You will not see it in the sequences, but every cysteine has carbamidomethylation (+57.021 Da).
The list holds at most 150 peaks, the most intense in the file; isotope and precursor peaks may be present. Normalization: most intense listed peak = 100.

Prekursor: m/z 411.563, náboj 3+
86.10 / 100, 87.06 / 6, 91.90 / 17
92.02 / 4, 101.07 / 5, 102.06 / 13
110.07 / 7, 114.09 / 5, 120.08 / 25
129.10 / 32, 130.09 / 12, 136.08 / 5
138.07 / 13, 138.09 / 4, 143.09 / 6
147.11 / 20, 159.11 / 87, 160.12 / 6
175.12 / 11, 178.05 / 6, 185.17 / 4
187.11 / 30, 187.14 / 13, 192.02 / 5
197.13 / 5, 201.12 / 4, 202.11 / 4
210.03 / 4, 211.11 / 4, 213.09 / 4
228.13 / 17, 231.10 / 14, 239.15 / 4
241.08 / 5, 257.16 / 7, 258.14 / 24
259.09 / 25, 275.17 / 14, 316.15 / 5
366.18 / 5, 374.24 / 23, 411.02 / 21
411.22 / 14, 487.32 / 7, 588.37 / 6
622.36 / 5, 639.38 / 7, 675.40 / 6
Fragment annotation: 147.11 [y1 +K], 275.17 [y2 +Q], 138.09 [y2^2], 374.24 [y3 +V], 487.32 [y4 +L], 588.37 [y5 +T], 675.40 [y6 +S], 187.11 [b2 +SV], 316.15 [b3 +E], 129.10 [y1-H2O], 130.09 [y1-NH3], 257.16 [y2-H2O], 258.14 [y2-NH3], 159.11 [a2], 201.12 [int(IS)], 228.13 [int(VQ)], 231.10 [int(EE-CO)], 241.08 [int(EE-H2O)], 259.09 [int(EE)], 86.10 [imm. L/I], 101.07 [imm. Q], 102.06 [imm. E], 160.12 [a2 iso1]
Proposed peptide: SVEEISTLVQK
P(correct): 99%
Calculated mass: 1231.6660 Da; Intensity explained: 69%; Source protein: Large ribosomal subunit protein mL43 (MRPL43, Q8N983); Protein's organism: Homo sapiens; Residues whose order the peaks leave open: S1-V2, E4-I5

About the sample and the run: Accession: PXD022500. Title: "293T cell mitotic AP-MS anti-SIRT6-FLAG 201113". Taxon: Homo sapiens. The sample: strain: HEK293T; material: cells; treatment: paclitaxel (mitotic arrest); time: mitosis; medium: DMEM with 10% fetal bovine serum; extract: anti-FLAG immunoprecipitation, in-gel digest. enzyme=trypsin. Measured on Q Exactive HF (HCD).